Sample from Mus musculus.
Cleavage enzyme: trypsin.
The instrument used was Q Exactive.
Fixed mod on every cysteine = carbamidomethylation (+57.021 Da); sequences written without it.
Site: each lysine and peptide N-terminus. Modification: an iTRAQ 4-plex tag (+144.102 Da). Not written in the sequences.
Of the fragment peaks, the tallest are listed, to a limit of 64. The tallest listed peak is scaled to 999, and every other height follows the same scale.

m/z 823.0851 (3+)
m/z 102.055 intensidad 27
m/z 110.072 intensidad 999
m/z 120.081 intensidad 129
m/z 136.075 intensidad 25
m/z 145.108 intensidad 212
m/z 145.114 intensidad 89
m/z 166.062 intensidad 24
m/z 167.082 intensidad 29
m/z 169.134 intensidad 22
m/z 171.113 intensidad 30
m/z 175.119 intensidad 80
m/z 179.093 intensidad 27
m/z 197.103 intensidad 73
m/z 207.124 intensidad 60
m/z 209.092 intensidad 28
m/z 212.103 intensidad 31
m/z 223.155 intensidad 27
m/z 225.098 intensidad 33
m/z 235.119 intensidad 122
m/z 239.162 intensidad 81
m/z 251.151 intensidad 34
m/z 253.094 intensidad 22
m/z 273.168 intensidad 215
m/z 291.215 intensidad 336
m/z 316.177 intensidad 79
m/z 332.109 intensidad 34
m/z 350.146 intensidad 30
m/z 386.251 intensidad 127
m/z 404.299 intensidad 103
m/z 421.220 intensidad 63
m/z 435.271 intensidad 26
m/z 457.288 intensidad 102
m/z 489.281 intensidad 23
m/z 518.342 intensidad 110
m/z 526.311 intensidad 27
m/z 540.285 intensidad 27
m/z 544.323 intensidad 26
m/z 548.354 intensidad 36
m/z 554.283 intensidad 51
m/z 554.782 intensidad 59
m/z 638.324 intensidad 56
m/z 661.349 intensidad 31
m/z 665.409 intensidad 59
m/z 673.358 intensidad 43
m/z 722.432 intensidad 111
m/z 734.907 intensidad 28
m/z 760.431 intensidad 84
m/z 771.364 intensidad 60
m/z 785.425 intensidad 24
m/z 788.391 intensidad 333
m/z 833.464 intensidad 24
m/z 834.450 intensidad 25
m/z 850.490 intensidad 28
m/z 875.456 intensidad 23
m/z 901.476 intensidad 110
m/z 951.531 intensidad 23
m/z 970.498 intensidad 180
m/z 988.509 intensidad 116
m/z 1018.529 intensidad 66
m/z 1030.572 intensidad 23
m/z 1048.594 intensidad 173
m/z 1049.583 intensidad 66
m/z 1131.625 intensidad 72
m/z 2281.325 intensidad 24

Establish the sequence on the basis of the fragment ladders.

With a charge of 3+, the precursor at m/z 823.0851 amounts to 2466.233 Da as a neutral molecule.

y ions, from the C-terminus, starting at water plus a proton (19.018):
y1 291.215: +272.197 = K(+144.10)
y2 404.299: +113.084 = L/I
y3 518.342: +114.043 = N
y4 665.409: +147.067 = F
y5 722.432: +57.023 = G
y6 850.490: +128.058 = Q
y7 951.531: +101.041 = T
y8 1048.594: +97.063 = P
Difference between MH+ and the last y ion: 1418.65 = an open gap

b ladder, read from the N-terminal end, beginning with a proton (1.007):
b1 273.168: +272.161 = Q with the terminal +144.10
b2 386.251: +113.083 = L/I
b3 457.288: +71.037 = A
b4 544.323: +87.035 = S
b5 673.358: +129.035 = E
b6 788.391: +115.033 = D
b7 901.476: +113.085 = L/I
b8 988.509: +87.033 = S

Joining the ladders at b 988.509 and y 1048.594: 431.15 = an open gap

These singly charged ions give only part of the sequence: QLASEDLS{431.15}PTQGFNLK. I and L are not distinguished.

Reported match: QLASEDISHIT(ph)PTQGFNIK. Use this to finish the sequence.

HIT(ph) accounts for the 431.15 gap (calc. 431.157).
The peptide's calculated mass is 2466.240 Da.

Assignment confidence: 0.85
Alternative assignments: QLASEDIS(ph)HITPTQGFNIK (prob. 0.10)
Identified fragments for the leading candidate: 102.06 (imm E), 110.07 (imm H), 120.08 (imm F), 145.11 (tag ion), 197.10 (SH-CO internal), 223.16 (HI-CO internal), 225.10 (SH internal), 251.15 (HI internal), 273.17 (b1), 291.22 (y1), 332.11 (SED internal), 386.25 (b2), 404.30 (y2), 457.29 (b3), 518.34 (y3), 526.31 (b4-H2O), 544.32 (b4), 554.28 (b9-H2O(2+)), 554.78 (b9-H2O(2+) 13C), 661.35 (b11-H3PO4(2+)), 665.41 (y4), 673.36 (b5), 722.43 (y5), 734.91 (y12-H3PO4(2+)), 771.36 (b6-NH3), 788.39 (b6), 833.46 (y6-NH3), 850.49 (y6), 901.48 (b7), 951.53 (y7), 970.50 (b8-H2O), 988.51 (b8), 1030.57 (y8-H2O), 1048.59 (y8), 1131.63 (y9-H3PO4)